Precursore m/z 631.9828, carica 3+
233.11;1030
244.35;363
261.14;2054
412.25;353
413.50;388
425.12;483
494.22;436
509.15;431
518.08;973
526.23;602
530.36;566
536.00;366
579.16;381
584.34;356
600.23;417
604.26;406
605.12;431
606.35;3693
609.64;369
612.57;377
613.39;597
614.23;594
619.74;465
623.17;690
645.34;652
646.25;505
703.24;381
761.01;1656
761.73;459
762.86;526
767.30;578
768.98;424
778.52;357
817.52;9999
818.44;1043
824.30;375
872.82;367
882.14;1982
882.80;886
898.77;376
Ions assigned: a2 (233.11), b2 (261.14), b5 (604.26), y6 (645.34), y14 2+ (761.01), b14 2+ (768.98), y15 2+ (817.52), y16 2+ (882.14)
Top hit: MEIDDLASNMETVSK[Label:13C(6)]AK[Label:13C(6)] (0.90)
Mods: a heavy SILAC label on K15 and a heavy SILAC label on K17
Monoisotopic mass: 1892.9262 Da
Mass error: +0.2 ppm
Cleavages seen: 6 of 16
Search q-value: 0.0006

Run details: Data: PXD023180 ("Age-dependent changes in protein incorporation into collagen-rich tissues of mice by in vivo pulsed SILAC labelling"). The sample analysed here came from Mus musculus. The sample: treatment: pulsed SILAC heavy lysine diet. The proteins were cleaved with trypsin. The peptide ions were fragmented by CID. Fragment tolerance: 0.5 m/z.